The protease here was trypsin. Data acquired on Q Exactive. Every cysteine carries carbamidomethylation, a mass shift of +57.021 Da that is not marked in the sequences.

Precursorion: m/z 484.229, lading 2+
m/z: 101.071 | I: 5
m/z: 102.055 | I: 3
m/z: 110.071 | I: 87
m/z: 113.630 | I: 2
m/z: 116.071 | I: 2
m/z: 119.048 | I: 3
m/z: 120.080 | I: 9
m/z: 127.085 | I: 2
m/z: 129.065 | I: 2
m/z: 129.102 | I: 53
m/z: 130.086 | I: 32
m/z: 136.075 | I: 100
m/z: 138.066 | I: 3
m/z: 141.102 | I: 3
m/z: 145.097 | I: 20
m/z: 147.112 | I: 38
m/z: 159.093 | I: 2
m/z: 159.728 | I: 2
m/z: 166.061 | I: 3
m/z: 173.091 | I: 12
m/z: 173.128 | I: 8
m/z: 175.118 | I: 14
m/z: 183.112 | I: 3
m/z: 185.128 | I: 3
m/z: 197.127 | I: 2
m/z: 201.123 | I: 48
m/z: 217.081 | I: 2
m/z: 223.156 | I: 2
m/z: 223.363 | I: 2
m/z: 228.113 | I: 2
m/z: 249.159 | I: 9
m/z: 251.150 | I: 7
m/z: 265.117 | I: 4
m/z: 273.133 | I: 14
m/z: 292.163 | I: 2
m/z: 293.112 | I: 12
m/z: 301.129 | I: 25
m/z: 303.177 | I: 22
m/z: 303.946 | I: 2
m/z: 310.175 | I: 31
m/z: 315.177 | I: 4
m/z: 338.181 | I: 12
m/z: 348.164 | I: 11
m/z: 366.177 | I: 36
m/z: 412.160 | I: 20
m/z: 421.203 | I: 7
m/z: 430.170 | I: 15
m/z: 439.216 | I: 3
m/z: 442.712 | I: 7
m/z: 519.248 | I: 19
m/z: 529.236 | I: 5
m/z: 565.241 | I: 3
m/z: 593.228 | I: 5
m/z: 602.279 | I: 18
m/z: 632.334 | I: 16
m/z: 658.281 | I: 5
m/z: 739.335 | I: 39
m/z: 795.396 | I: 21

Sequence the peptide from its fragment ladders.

Precursor m/z 484.229 at 2+ works out to 966.443 Da neutral mass.

y series, C-terminal residue first, counted from water plus a proton (19.018):
y1 147.112: +128.094 = K
y2 310.175: +163.063 = Y
y3 439.216: +129.041 = E
y4 602.279: +163.063 = Y
y5 739.335: +137.056 = H
Remaining mass between the last y ion and MH+: 228.12 = a gap consistent with D + L/I, or E + V

Stepping through the b ions from the N-terminus, beginning from a proton (1.007):
b? 366.177: +365.170 = a stretch that the mass alone does not identify
b? 529.236: +163.059 = Y
b? 658.281: +129.045 = E
From the final b ion to the whole peptide (MH+ minus water): 291.16 = a gap consistent with K + Y

Together the steps give [228.12 Da]HYEYK, with each open stretch written as its mass.

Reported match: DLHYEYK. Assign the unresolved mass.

228.12 = DL (calculated 228.111)
Whole peptide: calculated 966.445 Da, measured 966.443.

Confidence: 0.99
Identified fragments: imm. E (102.055), imm. H (110.071), y1-H2O (129.102), y1-NH3 (130.086), imm. Y (136.075), y1 (147.112), a2 (201.123), internal-LH-CO (223.156), internal-LH (251.150), internal-YE-CO (265.117), internal-HY-CO (273.133), y2-H2O (292.163), internal-YE (293.112), internal-HY (301.129), y2 (310.175), a3 (338.181), b3-H2O (348.164), b3 (366.177), internal-HYE-H2O (412.160), y3-H2O (421.203), internal-HYE (430.170), y3 (439.216), b4 (529.236), y4 (602.279), b5 (658.281), y5 (739.335)